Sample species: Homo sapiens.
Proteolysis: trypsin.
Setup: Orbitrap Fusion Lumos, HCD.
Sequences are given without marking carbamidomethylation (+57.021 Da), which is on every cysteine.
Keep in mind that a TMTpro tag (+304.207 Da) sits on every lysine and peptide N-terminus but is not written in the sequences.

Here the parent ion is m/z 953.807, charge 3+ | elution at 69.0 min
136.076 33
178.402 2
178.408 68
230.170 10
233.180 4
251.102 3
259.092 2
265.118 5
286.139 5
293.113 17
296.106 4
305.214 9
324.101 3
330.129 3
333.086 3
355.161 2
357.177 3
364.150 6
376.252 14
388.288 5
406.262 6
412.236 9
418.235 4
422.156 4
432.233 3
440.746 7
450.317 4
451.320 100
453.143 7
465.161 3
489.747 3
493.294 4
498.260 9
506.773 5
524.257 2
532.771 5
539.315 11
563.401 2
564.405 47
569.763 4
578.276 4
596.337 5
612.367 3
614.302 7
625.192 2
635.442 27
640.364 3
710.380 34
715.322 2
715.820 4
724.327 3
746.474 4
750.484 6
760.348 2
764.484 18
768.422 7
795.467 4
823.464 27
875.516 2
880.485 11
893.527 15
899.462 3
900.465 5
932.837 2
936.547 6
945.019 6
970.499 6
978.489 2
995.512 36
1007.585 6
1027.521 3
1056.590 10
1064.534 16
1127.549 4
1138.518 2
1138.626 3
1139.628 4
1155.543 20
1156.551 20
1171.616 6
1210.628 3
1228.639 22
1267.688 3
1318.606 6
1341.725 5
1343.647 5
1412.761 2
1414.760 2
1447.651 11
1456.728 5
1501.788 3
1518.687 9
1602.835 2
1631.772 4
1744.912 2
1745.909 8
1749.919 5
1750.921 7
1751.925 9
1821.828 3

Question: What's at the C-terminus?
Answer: K, that is, lysine.

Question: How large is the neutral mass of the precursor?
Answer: 2858.399 Da = 3 × (m/z − 1.00728).

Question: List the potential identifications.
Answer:
1. AYGNLGDCYEALGDYEEAIK [firm]

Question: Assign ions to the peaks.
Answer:
- 136.076: immonium Y
- 259.092: internal EE
- 265.118: internal YE-CO
- 286.139: internal LGD
- 293.113: internal YE
- 296.106: internal CY-CO
- 305.214: whole tag
- 324.101: internal CY
- 330.129: internal EEA
- 333.086: internal GDC
- 357.177: internal ALGD
- 364.150: internal YEA
- 376.252: b1
- 422.156: internal YEE
- 451.320: y1
- 453.143: internal CYE
- 465.161: internal GDYE
- 539.315: b2
- 564.405: y2
- 596.337: b3
- 635.442: y3
- 710.380: b4
- 746.474: y4-H2O
- 764.484: y4
- 795.467: a5
- 823.464: b5
- 875.516: y5-H2O
- 880.485: b6
- 893.527: y5
- 978.489: b7-NH3
- 995.512: b7
- 1056.590: y6
- 1127.549: a8
- 1138.518: b8-NH3
- 1155.543: b8
- 1156.551: b8 isotope
- 1171.616: y7
- 1210.628: y8-H2O
- 1228.639: y8
- 1318.606: b9
- 1341.725: y9
- 1412.761: y10
- 1447.651: b10
- 1518.687: b11
- 1631.772: b12